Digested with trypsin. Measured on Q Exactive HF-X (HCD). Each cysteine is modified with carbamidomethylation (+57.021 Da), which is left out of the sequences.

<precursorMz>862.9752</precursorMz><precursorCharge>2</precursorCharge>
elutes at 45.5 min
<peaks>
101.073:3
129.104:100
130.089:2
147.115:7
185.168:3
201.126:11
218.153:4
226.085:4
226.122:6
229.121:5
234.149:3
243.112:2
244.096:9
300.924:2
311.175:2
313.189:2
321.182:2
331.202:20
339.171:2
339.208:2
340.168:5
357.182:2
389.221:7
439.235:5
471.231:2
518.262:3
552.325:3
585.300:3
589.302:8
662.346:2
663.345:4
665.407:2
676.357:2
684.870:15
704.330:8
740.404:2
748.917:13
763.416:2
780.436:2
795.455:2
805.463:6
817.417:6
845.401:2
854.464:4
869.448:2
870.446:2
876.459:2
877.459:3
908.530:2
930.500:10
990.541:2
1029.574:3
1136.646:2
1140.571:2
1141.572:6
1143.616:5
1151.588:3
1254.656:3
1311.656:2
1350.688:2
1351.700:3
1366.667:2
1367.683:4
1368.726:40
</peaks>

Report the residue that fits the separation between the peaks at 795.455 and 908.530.
A residue mass of 113.084, that of leucine or isoleucine (L/I), matches the observed gap of 113.075.

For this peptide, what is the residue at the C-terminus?
Lysine, K.

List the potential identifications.
  DIKPQNVLIDAEGNAK, probability 0.99

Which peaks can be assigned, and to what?
147.115 y1+, 218.153 y2+, 389.221 y4+, 518.262 y5+, 589.302 y6+, 704.330 y7+, 817.417 y8+, 930.500 y9+, 1029.574 y10+, 1143.616 y11+, 1368.726 y13+, 684.870 y13++, 748.917 y14++, 805.463 y15++, 229.121 b2+, 795.455 b7+, 908.530 b8+, 1136.646 b10+, 129.104 y1-H2O+, 130.089 y1-NH3+, 1254.656 y12-NH3+, 1351.700 y13-NH3+, 676.357 y13-NH3++, 740.404 y14-NH3++, 339.208 b3-H2O+, 201.126 a2+, 854.464 precursor-NH3++, 226.122 int(PQ), 243.112 int(QN), 340.168 int(PQN), 439.235 int(PQNV), 552.325 int(PQNVL), 665.407 int(PQNVLI), 101.073 imm(Q)

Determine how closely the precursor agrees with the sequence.
+14.7 ppm, based on a calculated m/z of 862.9625.

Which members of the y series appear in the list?
y1, y2, y4, y5, y6, y7, y8, y9, y10, y11, y13, y14 and y15.